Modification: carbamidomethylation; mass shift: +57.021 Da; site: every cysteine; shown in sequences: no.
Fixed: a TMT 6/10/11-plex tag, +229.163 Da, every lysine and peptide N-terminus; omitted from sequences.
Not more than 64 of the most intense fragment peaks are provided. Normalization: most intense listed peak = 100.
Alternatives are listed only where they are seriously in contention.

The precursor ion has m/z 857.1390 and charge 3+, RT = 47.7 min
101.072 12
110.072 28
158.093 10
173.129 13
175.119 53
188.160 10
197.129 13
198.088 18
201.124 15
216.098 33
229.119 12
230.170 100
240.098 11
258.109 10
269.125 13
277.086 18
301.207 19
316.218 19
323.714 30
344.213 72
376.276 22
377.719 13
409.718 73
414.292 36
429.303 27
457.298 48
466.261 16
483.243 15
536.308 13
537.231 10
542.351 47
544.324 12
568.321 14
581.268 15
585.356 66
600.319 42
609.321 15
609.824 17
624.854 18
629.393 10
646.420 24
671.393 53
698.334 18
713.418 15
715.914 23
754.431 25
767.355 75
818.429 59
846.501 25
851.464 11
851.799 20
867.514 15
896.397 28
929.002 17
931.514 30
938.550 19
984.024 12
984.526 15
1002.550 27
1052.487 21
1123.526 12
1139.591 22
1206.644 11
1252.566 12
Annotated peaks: 175.119 y1 +R; 646.420 y4 +GGK; 323.714 y4++; 846.501 y6 +AE; 544.324 y8++ +QI; 715.914 y11++ +LTE; 929.002 y15++; 344.213 b1 +N; 457.298 b2 +L; 585.356 b3 +Q; 713.418 b4 +Q; 1139.591 b8; 158.093 y1-NH3; 629.393 y4-NH3; 984.024 y16-H2O++; 984.526 y16-NH3++; 316.218 a1; 429.303 a2; 851.464 parent-NH3+++; 240.098 internal-AEG-H2O; 258.109 internal-AEG; 101.072 Imm-Q; 230.170 intact tag; 851.799 parent-NH3+++ 13C
Top candidate: NLQQEISD[-18.0106]LTEQIAEGGKR
Confidence: 0.55
Close rivals: NLQQEIS[-18.0106]DLTEQIAEGGKR, 0.20; NLQQE[-18.0106]ISDLTEQIAEGGKR, 0.10

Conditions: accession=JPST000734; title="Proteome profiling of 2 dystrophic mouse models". Material from Mus musculus was analysed. Sample details: strain: C57BL/6 background; material: tibialis anterior muscle; health: mixed: healthy and Duchenne muscular dystrophy models; time: 16 weeks of age; multiplexed genotypes: wild type, mdx, mdx52 (3 mice each); fraction: IEF fraction 66. Digestion enzyme: trypsin. The fragmentation method was HCD, and the measurements were made on Q Exactive.